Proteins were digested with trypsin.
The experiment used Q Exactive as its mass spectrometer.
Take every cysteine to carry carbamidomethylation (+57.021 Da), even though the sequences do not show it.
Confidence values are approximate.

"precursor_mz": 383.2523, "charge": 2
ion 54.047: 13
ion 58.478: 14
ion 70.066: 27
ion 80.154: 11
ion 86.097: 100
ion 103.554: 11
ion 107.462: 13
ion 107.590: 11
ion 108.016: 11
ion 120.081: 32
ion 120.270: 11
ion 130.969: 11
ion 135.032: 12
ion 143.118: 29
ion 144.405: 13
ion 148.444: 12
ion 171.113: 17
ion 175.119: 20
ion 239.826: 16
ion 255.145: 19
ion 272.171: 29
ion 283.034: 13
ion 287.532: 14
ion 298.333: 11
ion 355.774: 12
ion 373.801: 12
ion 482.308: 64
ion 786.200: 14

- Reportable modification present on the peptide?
  No, there is none to report.

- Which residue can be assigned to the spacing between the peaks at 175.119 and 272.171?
  Gap 97.052: proline (P), residue mass 97.053.

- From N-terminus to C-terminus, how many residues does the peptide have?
  Residues: 7.

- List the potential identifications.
  - GLLPLPR (near certain)

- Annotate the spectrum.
  * 175.119 = y1
* 272.171 = y2
* 482.308 = y4
* 171.113 = b2
* 255.145 = y2-NH3
* 143.118 = a2
* 70.066 = immonium P
* 86.097 = immonium L/I